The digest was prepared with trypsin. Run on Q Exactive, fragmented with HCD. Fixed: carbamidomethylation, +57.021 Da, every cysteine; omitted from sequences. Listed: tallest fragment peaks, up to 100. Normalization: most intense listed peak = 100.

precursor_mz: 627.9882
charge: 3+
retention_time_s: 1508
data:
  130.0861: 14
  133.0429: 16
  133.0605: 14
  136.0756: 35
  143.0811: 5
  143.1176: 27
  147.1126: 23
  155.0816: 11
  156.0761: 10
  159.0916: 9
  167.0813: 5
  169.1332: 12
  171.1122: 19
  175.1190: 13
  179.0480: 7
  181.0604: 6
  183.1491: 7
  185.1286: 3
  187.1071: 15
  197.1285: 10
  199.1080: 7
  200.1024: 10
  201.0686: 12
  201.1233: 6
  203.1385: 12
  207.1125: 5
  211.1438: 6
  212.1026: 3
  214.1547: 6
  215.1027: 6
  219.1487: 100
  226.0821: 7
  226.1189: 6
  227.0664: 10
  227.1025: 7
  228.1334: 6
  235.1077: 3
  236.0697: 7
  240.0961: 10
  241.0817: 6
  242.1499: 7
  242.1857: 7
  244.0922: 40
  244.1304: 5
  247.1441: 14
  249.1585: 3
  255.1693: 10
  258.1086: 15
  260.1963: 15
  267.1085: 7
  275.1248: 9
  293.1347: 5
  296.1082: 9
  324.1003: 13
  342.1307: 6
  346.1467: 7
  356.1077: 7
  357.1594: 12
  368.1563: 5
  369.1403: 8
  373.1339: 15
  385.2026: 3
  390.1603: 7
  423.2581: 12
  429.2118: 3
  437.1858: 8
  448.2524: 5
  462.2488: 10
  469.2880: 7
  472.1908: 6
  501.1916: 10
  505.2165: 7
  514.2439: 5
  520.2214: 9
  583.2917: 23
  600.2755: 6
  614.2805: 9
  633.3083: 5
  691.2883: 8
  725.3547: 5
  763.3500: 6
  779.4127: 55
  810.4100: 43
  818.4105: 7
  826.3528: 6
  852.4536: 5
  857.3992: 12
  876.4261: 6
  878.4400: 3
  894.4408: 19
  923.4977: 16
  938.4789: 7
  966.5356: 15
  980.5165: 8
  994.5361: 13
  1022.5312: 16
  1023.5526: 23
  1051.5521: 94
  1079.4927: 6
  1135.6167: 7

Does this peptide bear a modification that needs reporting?
No, none to report.

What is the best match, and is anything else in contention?
1) FVDQEQLKDPVCYLK 99%

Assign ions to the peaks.
130.09 y1-17
133.04 immonium C(cam)
136.08 immonium Y
147.11 y1
219.15 a2
242.19 y2-18
247.14 b2
260.20 y2
357.16 int(PVC)
373.13 int(DQE)
423.26 y3
437.19 int(CYL)
501.19 int(DQEQ)
520.22 int(PVCY)
583.29 y4
633.31 int(PVCYL)
779.41 y6
818.41 y13(2+)
876.43 y7-18
894.44 y7
1022.53 y8
1135.62 y9

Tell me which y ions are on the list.
y1, y2, y3, y4, y6, y7, y8, y9 and y13.

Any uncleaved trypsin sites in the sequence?
1; cleavage was missed after K8.

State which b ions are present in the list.
b2.

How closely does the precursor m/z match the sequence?
We calculate m/z 627.9854, so the error is +4.5 ppm.